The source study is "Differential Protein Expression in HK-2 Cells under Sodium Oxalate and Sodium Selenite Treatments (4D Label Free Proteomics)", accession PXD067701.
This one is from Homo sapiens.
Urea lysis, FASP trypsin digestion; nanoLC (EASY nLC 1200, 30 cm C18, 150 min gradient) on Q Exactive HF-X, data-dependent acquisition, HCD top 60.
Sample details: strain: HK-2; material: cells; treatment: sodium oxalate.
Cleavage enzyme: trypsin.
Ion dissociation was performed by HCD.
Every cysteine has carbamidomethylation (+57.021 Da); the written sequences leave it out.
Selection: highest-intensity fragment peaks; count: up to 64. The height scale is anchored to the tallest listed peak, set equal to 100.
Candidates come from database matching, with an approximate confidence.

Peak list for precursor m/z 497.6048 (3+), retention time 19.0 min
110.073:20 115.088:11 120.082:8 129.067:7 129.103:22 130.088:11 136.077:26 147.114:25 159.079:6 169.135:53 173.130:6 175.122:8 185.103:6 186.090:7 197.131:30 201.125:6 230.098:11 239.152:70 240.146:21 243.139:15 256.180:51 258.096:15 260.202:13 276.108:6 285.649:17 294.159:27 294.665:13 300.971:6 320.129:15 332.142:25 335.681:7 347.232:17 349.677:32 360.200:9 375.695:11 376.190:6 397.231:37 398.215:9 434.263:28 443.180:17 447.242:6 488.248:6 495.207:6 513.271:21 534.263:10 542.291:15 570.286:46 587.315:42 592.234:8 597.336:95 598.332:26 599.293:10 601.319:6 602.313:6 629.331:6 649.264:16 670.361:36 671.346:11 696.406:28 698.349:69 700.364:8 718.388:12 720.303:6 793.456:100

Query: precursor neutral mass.
By the relation M = (m/z − 1.00728) × 3, M is 1489.793 Da.

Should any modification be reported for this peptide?
No, none.

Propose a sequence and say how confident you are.
VRPCGQPVYSSLK
Estimated confidence: confident, 99%
Runners-up: none in contention

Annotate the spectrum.
mz,ion
120.082,b2-NH3^2
129.103,y1-H2O
130.088,y1-NH3
136.077,immonium Y
147.114,y1
169.135,PV-CO internal
173.130,SL-CO internal
186.090,GQ internal
197.131,PV internal
201.125,SL internal
230.098,PC-CO internal
239.152,b2-NH3
256.180,b2
258.096,PC internal
260.202,y2
285.649,b5^2
347.232,y3
349.677,b6^2
397.231,y7^2
434.263,y4
513.271,b4
534.263,PVYSS internal
542.291,a5
570.286,b5
597.336,y5
696.406,y6
698.349,b6
793.456,y7

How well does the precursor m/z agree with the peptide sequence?
The m/z should be 497.5977 in theory, so the error is +14.4 ppm.

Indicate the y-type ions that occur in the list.
y1, y2, y3, y4, y5, y6 and y7.

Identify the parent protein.
CCN family member 1 (CCN1, O00622), residues 269 to 281.

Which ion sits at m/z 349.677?
For m/z 349.677, the assignment is b6^2: the first 6 residues (VRPCGQ), charge 2+.